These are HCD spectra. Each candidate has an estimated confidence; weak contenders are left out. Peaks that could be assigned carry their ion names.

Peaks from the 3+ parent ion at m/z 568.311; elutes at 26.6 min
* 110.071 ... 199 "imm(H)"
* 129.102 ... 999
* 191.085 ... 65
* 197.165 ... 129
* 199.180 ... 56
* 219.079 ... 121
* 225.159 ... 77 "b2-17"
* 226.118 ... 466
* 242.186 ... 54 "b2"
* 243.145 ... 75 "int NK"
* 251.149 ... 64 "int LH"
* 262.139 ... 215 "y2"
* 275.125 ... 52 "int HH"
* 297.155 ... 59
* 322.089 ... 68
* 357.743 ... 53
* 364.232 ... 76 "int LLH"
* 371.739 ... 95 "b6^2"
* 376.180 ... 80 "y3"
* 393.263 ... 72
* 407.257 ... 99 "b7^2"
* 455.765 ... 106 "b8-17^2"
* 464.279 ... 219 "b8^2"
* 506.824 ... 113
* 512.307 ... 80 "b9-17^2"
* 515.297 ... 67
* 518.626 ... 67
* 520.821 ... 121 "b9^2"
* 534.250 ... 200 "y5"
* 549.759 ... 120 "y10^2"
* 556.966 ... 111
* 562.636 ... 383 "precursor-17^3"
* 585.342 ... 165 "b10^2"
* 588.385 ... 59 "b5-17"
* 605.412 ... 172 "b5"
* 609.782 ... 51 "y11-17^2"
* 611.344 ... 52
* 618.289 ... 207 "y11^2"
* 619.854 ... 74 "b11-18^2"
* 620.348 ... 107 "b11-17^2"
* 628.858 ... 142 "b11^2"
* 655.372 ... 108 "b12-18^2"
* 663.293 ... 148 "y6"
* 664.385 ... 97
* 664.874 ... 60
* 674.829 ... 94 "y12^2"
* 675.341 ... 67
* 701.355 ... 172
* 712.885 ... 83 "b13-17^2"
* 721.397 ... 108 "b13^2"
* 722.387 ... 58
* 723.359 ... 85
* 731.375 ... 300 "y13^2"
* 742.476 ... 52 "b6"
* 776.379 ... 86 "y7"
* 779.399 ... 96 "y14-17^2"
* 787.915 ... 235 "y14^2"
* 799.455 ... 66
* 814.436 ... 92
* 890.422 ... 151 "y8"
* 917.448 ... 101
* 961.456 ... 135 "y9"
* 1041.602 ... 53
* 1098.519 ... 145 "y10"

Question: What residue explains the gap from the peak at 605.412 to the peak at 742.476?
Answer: That is a gap of 137.064, so it matches histidine (H) (residue mass 137.059).

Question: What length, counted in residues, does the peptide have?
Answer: A total of 15 residues.

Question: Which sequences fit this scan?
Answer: KLLLHHANIESANKD (99%)